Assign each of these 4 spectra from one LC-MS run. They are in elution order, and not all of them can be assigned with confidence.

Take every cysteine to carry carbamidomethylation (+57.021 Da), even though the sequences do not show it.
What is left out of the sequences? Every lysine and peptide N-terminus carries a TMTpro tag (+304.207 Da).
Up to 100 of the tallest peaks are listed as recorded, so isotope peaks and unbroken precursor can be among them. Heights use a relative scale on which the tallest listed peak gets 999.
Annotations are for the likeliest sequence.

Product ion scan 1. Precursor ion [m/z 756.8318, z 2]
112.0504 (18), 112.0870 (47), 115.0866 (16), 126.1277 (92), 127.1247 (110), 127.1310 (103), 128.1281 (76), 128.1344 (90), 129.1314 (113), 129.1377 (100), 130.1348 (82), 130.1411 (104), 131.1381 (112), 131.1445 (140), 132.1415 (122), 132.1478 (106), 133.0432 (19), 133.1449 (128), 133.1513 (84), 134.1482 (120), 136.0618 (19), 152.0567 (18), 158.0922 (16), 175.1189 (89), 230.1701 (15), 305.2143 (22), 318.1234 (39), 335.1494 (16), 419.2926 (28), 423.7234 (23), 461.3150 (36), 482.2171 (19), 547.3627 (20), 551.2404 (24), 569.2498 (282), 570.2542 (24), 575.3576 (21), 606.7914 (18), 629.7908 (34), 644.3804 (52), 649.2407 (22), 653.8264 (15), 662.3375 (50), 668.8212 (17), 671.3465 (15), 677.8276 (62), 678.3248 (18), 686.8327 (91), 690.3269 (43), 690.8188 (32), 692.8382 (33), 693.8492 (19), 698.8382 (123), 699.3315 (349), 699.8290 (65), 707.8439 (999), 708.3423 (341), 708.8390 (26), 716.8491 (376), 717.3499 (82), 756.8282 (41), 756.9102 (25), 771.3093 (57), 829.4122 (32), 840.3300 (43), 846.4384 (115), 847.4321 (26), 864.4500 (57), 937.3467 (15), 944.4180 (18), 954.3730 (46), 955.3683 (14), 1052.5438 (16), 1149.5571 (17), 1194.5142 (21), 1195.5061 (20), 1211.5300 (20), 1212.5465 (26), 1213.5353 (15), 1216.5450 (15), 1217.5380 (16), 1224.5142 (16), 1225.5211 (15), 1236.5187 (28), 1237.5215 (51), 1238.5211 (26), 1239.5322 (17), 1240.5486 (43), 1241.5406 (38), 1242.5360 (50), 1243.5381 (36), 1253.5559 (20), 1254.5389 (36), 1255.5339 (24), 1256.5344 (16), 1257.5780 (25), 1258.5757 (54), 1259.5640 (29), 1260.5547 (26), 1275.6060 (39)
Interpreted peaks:
| m/z | ion |
|---|---|
| 707.8439 | prec-H3PO4 2+ |
| 708.3423 | prec-H3PO4 2+ isotope |
| 569.2498 | y4 |
| 131.1445 | reporter ion |
| 133.1449 | reporter ion |
| 132.1415 | reporter ion |
| 134.1482 | reporter ion |
| 846.4384 | b5-H3PO4 |
| 129.1314 | reporter ion |
| 131.1381 | reporter ion |
| 127.1247 | reporter ion |
| 132.1478 | reporter ion |
| 130.1411 | reporter ion |
| 127.1310 | reporter ion |
| 129.1377 | reporter ion |
| 126.1277 | reporter ion |
| 128.1344 | reporter ion |
| 175.1189 | y1 |
| 133.1513 | reporter ion |
| 130.1348 | reporter ion |
| 128.1281 | reporter ion |
| 771.3093 | y6 |
| 644.3804 | b3-H3PO4 |
| 112.0870 | imm. R-NH3 |
| 954.3730 | y8-H3PO4 |
| 840.3300 | y7-H3PO4 |
| 756.8282 | prec 2+ |
| 318.1234 | y2-NH3 |
| 461.3150 | b1 |
| 708.8390 | prec-H3PO4 2+ 2nd isotope |
| 551.2404 | y4-H2O |
| 570.2542 | y4 isotope |
| 423.7234 | b5-H3PO4 2+ |
| 305.2143 | tag ion |
| 575.3576 | b2 |
| 547.3627 | a2 |
| 133.0432 | imm. C(cam) |
| 482.2171 | y3 |
| 944.4180 | b5 |
| 335.1494 | y2 |
| 158.0922 | y1-NH3 |
| 955.3683 | y8-H3PO4 isotope |
Top hit: RNS(+79.97)SDSFCR (confidence 0.98)
Mods: phosphorylation on S3; Bond coverage: 7 of 8; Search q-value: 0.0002; Organism: Homo sapiens; Measured neutral mass: 1511.649 Da; Order not shown by the fragments: S4-D5

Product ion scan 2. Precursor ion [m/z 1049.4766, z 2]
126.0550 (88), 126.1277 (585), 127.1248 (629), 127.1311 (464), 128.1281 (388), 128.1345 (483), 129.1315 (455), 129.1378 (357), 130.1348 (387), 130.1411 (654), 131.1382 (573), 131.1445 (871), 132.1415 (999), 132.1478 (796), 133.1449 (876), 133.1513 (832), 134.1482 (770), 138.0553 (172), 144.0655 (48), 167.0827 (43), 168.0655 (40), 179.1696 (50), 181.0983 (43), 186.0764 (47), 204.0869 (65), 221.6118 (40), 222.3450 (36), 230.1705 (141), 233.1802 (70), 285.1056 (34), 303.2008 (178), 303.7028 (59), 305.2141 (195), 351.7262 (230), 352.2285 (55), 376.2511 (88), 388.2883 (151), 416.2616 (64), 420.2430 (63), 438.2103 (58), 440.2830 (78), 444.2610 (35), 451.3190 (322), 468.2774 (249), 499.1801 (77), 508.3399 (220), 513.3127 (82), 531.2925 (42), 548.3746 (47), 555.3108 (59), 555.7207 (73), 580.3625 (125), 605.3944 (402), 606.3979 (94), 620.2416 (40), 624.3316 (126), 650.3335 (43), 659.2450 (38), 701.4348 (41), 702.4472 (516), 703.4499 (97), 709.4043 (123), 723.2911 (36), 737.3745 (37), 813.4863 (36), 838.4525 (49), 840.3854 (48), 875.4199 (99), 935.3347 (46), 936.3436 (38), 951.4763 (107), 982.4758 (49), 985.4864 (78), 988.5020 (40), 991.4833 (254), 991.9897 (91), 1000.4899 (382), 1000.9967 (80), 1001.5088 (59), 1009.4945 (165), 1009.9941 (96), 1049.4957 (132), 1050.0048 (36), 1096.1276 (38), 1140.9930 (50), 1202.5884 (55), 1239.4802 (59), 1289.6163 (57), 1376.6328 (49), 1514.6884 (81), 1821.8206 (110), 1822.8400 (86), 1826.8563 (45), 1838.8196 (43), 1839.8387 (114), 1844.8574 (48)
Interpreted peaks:
| m/z | ion |
|---|---|
| 132.1415 | reporter ion |
| 133.1449 | reporter ion |
| 131.1445 | reporter ion |
| 133.1513 | reporter ion |
| 132.1478 | reporter ion |
| 134.1482 | reporter ion |
| 130.1411 | reporter ion |
| 127.1248 | reporter ion |
| 126.1277 | reporter ion |
| 131.1382 | reporter ion |
| 128.1345 | reporter ion |
| 127.1311 | reporter ion |
| 129.1315 | reporter ion |
| 128.1281 | reporter ion |
| 130.1348 | reporter ion |
| 1000.4899 | prec-H3PO4 2+ |
| 129.1378 | reporter ion |
| 451.3190 | y1 |
| 468.2774 | b1 |
| 305.2141 | tag ion |
| 624.3316 | b3-H3PO4 |
| 580.3625 | y2 |
| 709.4043 | y3 |
| 1000.9967 | prec-H3PO4 2+ isotope |
| 440.2830 | a1 |
| 555.3108 | b2 |
| 1289.6163 | y9 |
| 1202.5884 | y8 |
| 838.4525 | y4 |
Top hit: YSS(+79.97)SSGGSYEEEK (confidence 0.80); else YSSS(+79.97)SGGSYEEEK (confidence 0.15)
Organism: Homo sapiens; Measured neutral mass: 2096.939 Da

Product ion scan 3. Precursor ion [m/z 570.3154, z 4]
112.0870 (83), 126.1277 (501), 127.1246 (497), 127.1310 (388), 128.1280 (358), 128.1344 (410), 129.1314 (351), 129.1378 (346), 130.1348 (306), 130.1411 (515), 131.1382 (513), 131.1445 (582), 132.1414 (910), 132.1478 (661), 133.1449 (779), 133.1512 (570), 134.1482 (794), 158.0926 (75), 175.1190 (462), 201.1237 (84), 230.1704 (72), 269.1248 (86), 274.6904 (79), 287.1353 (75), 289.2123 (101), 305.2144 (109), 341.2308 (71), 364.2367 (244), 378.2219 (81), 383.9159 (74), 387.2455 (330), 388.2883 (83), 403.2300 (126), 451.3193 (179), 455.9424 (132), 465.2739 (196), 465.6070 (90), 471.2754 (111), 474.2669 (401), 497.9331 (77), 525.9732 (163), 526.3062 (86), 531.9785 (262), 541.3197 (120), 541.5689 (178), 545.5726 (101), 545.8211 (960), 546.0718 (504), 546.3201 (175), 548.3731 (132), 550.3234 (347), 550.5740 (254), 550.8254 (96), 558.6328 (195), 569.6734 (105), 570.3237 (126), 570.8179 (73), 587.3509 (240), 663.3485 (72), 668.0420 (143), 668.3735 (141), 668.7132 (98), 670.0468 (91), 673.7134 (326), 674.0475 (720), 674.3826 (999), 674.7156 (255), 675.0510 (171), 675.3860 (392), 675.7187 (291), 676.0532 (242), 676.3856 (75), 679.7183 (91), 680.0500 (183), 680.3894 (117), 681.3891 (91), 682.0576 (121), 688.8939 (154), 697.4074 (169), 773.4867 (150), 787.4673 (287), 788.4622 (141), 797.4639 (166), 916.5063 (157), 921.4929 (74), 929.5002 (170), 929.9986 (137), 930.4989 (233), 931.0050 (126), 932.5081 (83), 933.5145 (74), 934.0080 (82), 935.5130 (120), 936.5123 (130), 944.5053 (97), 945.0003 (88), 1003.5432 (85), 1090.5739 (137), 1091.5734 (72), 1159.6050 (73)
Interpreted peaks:
| m/z | ion |
|---|---|
| 674.3826 | y6 |
| 545.8211 | prec-H3PO4 4+ |
| 132.1414 | reporter ion |
| 134.1482 | reporter ion |
| 133.1449 | reporter ion |
| 132.1478 | reporter ion |
| 131.1445 | reporter ion |
| 133.1512 | reporter ion |
| 130.1411 | reporter ion |
| 131.1382 | reporter ion |
| 546.0718 | prec-H3PO4 4+ isotope |
| 126.1277 | reporter ion |
| 127.1246 | reporter ion |
| 175.1190 | y1 |
| 128.1344 | reporter ion |
| 474.2669 | y4 |
| 675.3860 | y6 isotope |
| 127.1310 | reporter ion |
| 128.1280 | reporter ion |
| 129.1314 | reporter ion |
| 129.1378 | reporter ion |
| 130.1348 | reporter ion |
| 787.4673 | y7 |
| 587.3509 | y5 |
| 930.4989 | b11-H2O 2+ 2nd isotope |
| 546.3201 | prec-H3PO4 4+ 2nd isotope |
| 929.5002 | b11-H2O 2+ |
| 697.4074 | b7-H3PO4 2+ |
| 797.4639 | b9-H3PO4 2+ |
| 916.5063 | y8 |
| 1090.5739 | y10 |
| 929.9986 | b11-H2O 2+ isotope |
| 931.0050 | b11-H2O 2+ 3rd isotope |
| 403.2300 | y3 |
| 305.2144 | tag ion |
| 1003.5432 | y9 |
| 112.0870 | imm. R-NH3 |
| 497.9331 | b7 3+ |
| 676.3856 | y6 2nd isotope |
| 158.0926 | y1-NH3 |
| 287.1353 | y2-NH3 |
| 1159.6050 | y11-H3PO4 |
| 1091.5734 | y10 isotope |
| 341.2308 | b3 3+ |
Top hit: RKQS(+79.97)SSEISLAVER (confidence 0.75); else RKQSS(+79.97)SEISLAVER (confidence 0.15); else RKQSSS(+79.97)EISLAVER (confidence 0.05)
Organism: Homo sapiens; Measured neutral mass: 2277.232 Da

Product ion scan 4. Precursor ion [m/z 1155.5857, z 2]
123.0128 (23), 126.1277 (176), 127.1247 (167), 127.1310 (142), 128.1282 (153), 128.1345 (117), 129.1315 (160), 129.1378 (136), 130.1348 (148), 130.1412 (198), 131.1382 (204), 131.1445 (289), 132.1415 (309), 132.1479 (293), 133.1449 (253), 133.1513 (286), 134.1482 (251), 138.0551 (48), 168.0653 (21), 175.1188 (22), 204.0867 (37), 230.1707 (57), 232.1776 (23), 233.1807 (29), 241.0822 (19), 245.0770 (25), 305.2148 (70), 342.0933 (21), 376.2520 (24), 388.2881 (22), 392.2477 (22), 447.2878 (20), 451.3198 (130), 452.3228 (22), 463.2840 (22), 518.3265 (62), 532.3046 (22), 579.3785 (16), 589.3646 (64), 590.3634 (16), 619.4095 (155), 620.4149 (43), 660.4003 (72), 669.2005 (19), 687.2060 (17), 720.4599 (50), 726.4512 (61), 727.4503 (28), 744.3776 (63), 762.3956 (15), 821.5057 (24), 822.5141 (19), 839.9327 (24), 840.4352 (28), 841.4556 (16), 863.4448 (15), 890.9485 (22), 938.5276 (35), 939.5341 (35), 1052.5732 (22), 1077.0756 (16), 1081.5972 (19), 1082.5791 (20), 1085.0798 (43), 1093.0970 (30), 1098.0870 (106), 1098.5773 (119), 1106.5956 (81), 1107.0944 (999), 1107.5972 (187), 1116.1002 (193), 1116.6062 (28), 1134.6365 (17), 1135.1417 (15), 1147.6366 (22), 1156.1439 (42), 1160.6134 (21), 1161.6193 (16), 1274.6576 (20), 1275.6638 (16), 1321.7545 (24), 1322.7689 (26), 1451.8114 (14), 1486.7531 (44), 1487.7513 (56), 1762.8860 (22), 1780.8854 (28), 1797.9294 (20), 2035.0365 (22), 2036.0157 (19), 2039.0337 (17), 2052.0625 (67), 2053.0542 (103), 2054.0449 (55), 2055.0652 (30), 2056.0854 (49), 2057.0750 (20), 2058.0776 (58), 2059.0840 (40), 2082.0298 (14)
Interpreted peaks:
| m/z | ion |
|---|---|
| 132.1415 | reporter ion |
| 132.1479 | reporter ion |
| 131.1445 | reporter ion |
| 133.1513 | reporter ion |
| 133.1449 | reporter ion |
| 134.1482 | reporter ion |
| 131.1382 | reporter ion |
| 130.1412 | reporter ion |
| 126.1277 | reporter ion |
| 127.1247 | reporter ion |
| 129.1315 | reporter ion |
| 128.1282 | reporter ion |
| 130.1348 | reporter ion |
| 127.1310 | reporter ion |
| 129.1378 | reporter ion |
| 451.3198 | y1 |
| 128.1345 | reporter ion |
| 1106.5956 | prec-H3PO4 2+ |
| 305.2148 | tag ion |
| 726.4512 | y3 |
| 1487.7513 | b11-H3PO4 isotope |
| 1486.7531 | b11-H3PO4 |
| 939.5341 | y5 isotope |
| 938.5276 | y5 |
| 727.4503 | y3 isotope |
| 1322.7689 | y8 isotope |
| 1321.7545 | y8 |
| 392.2477 | b1 |
| 463.2840 | b2 |
| 452.3228 | y1 isotope |
| 532.3046 | b3-H3PO4 |
| 1052.5732 | y6 |
| 1160.6134 | b8-H3PO4 |
| 1274.6576 | b9-H3PO4 |
| 579.3785 | y2 |
| 1275.6638 | b9-H3PO4 isotope |
| 1161.6193 | b8-H3PO4 isotope |
| 762.3956 | b5-H3PO4 |
Top hit: SAS(+79.97)TEELRNPDFQK (confidence 0.85)
Mods: phosphorylation on S3; Bond coverage: 8 of 13; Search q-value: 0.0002; Organism: Homo sapiens; Measured neutral mass: 2309.157 Da; Order not shown by the fragments: S3-E6, L7-R8, P10-D11

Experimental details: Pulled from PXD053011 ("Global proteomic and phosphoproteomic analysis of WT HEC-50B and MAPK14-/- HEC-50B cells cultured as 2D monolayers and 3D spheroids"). Source organism: Homo sapiens. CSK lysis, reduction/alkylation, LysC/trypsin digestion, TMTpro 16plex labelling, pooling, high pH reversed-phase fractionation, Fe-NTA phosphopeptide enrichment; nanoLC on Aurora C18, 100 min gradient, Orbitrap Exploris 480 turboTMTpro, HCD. Experimental condition: strain: HEC-50B; material: cells; time: 12 days culture; extract: phosphopeptides (Fe-NTA enrichment); mixed conditions: wild type and MAPK14 knockout, 2D monolayer and 3D spheroid; fraction: 1. Protein cleavage by trypsin. The measurements used Orbitrap Exploris 480 as the mass spectrometer and HCD for fragmentation.